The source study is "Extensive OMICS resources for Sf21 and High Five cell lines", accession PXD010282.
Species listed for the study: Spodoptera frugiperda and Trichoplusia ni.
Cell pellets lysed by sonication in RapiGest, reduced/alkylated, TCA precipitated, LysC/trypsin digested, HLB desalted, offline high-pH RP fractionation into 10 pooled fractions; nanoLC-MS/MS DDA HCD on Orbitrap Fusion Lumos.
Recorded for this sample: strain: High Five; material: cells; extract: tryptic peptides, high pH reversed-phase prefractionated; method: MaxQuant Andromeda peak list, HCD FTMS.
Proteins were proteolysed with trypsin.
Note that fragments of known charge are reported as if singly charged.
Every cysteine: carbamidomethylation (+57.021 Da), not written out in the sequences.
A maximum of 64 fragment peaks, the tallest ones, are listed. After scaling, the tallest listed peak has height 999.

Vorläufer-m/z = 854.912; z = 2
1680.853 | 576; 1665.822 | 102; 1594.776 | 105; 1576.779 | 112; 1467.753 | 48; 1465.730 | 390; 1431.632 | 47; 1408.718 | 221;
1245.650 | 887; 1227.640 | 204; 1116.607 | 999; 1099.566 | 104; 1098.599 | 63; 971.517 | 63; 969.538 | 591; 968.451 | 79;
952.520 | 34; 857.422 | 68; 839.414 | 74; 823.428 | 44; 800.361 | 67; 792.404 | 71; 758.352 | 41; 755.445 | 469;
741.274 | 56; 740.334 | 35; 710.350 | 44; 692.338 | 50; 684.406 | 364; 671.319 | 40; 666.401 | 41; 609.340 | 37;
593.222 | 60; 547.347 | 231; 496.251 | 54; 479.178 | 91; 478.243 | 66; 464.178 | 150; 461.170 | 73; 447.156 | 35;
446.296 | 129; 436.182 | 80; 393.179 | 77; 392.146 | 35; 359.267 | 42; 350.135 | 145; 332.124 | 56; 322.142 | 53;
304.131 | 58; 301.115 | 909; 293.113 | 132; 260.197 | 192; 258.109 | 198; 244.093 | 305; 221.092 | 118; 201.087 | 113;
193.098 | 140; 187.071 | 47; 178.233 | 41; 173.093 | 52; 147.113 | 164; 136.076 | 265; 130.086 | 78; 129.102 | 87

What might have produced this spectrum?
[+43.0058]-AEGYEFDVAHTSVLK
P(correct): 90%
Competing matches: none close

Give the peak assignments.
147.11: y(1) | 260.20: y(2) | 359.27: y(3) | 446.30: y(4) | 547.35: y(5) | 684.41: y(6) | 755.45: y(7) | 969.54: y(9) | 1116.61: y(10) | 1245.65: y(11) | 1408.72: y(12) | 1465.73: y(13) | 1594.78: y(14) | 244.09: b(2) | 301.12: b(3) | 464.18: b(4) | 593.22: b(5) | 129.10: y(1)-H2O | 130.09: y(1)-NH3 | 666.40: y(6)-H2O | 952.52: y(9)-NH3 | 1098.60: y(10)-H2O | 1227.64: y(11)-H2O | 1576.78: y(14)-H2O | 1431.63: b(13)-H2O | 436.18: a(4) | 187.07: int. EG | 193.10: int. GY-CO | 221.09: int. GY | 293.11: int. YE | 332.12: int. EGY-H2O | 350.14: int. EGY | 392.15: int. EFD | 479.18: int. EGYE | 136.08: imm. Y

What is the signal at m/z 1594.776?
m/z 1594.776 is identified as y(14), representing the last 14 residues (EGYEFDVAHTSVLK), charge 1+.

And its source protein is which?
Phosphoglycerate mutase (LOC113503204, A0A7E5WJC3, Trichoplusia ni), residues 48 to 62.

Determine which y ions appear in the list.
y1, y2, y3, y4, y5, y6, y7, y9, y10, y11, y12, y13 and y14.